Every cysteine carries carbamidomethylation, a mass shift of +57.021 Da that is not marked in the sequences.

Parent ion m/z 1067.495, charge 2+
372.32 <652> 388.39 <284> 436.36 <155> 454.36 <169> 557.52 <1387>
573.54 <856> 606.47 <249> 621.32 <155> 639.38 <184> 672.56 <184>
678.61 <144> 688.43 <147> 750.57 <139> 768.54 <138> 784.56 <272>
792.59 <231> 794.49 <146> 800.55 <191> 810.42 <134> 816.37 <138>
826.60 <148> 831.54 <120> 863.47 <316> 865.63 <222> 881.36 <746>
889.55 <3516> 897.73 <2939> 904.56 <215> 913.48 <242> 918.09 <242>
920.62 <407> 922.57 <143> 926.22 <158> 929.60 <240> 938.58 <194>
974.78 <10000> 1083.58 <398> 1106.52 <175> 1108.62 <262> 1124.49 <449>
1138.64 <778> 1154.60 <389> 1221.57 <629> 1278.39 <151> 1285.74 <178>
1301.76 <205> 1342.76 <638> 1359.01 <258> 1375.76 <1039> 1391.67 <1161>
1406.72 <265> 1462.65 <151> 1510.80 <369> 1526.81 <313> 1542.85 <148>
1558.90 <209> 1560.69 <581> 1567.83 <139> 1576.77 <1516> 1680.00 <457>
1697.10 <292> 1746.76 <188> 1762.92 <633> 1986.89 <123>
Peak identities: 372.32: y4; 557.52: y6 +GQ; 800.55: y9 +GAD; 913.48: y10 +P(ox); 1138.64: y13 +AGP; 1342.76: y15 +GF; 1510.80: y17 +PA; 784.56: y18 2+ +G; 889.55: y20 2+ +PP(ox); 918.09: y21 2+ +G; 974.78: y22 2+ +P(ox); 792.59: b9; 1124.49: b13; 1221.57: b14 +P; 1391.67: b16 +P(ox)G; 1762.92: b20; 606.47: b7-H2O; 1106.52: b13-H2O; 1560.69: b18-NH3
Candidate peptides:
* GEP(ox)GPP(ox)GPAGFAGPP(ox)GADGQPGAK [more likely than not]
Observed mass: 2132.975 Da

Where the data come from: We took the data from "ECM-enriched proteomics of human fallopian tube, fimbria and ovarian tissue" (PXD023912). The analysed material came from Homo sapiens. Conditions of this sample: material: ovary; clinical group: healthy; extract: ECM-enriched fraction. Digestion protease: trypsin. Measured on Q Exactive. The fragment scans are low resolution (about ±0.5 m/z).